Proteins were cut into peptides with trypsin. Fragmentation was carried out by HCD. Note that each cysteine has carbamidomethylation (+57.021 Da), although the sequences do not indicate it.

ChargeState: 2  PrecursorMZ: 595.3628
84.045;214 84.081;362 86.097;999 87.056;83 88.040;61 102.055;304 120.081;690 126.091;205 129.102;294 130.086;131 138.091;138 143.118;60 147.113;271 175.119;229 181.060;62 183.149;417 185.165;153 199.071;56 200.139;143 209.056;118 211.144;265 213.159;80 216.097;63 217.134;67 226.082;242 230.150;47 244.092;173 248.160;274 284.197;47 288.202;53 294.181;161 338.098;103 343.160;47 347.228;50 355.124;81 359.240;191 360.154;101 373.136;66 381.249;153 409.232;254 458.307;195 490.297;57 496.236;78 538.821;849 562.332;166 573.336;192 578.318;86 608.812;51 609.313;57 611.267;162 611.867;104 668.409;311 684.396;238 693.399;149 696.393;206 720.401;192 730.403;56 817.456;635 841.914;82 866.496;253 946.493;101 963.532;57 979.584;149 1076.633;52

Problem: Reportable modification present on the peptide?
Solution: Yes, it carries acetylation on K4.

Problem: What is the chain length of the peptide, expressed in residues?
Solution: It contains 10 residues.

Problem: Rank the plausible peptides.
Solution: LPIK(ac)TTFVTK, probable

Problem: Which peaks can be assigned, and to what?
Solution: 84.08 (imm. K-NH3); 86.10 (imm. L/I); 120.08 (imm. F); 126.09 (imm. K(ac)-NH3); 129.10 (y1-H2O); 130.09 (y1-NH3); 143.12 (imm. K(ac)); 147.11 (y1); 183.15 (a2); 211.14 (b2); 230.15 (y2-H2O); 248.16 (y2); 284.20 (int. IK(ac)); 347.23 (y3); 381.25 (int. PIK(ac)); 490.30 (y8 2+); 538.82 (y9 2+); 578.32 (y5-NH3); 696.39 (y6); 866.50 (y7); 979.58 (y8); 1076.63 (y9)

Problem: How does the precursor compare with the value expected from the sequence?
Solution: The expected m/z is 595.3632, making the error -0.6 ppm.

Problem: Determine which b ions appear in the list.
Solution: b2.

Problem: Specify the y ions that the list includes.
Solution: y1, y2, y3, y6, y7, y8 and y9.